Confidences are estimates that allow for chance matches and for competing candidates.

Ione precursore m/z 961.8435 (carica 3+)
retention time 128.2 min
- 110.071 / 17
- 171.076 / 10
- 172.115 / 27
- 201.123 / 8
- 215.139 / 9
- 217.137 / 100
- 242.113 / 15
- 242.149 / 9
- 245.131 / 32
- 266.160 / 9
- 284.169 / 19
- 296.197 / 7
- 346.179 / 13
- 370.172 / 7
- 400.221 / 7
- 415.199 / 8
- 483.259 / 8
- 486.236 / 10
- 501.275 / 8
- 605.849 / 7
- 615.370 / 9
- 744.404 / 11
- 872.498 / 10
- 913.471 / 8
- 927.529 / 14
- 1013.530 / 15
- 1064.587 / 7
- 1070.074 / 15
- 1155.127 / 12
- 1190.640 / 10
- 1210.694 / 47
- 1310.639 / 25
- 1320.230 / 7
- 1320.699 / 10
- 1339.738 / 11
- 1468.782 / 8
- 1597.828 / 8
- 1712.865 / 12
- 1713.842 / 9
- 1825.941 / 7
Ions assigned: y2 +HK 284.169, y5 +FAL 615.370, y6 +E 744.404, y7 +K 872.498, y10 +PQL 1210.694, y10^2 605.849, y11 +E 1339.738, y12 +E 1468.782, y13 +E 1597.828, y14 +D 1712.865, y15 +L 1825.941, y15^2 913.471, y17^2 +SL 1013.530, y18^2 +I 1070.074, y20^2 +GI 1155.127, y21^2 +A 1190.640, b2 +MI 245.131, b3 +T 346.179, y2-18 266.160, b4-18 415.199, b5-18 486.236, a2 217.137, internal IS 201.123, internal IT 215.139, internal QL 242.149, Imm-H 110.071
Proposed peptides:
#1 MITSAAGIISLLDEEEPQLKEFALHK | secure, 99%
Precursor error: -0.4 ppm
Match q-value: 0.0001
Protein match: 26S proteasome non-ATPase regulatory subunit 1 (Psmd1, Q3TXS7)
Location: 1-26
Order taken from the database: M1-I2, S4-A5, G7-I8, S10-L11, P17-L19, F22-L24, H25-K26

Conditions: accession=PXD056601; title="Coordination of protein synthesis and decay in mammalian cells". Sample origin: Mus musculus. The digest was prepared with trypsin. Note that the data were acquired on Orbitrap Exploris 480 with HCD fragmentation.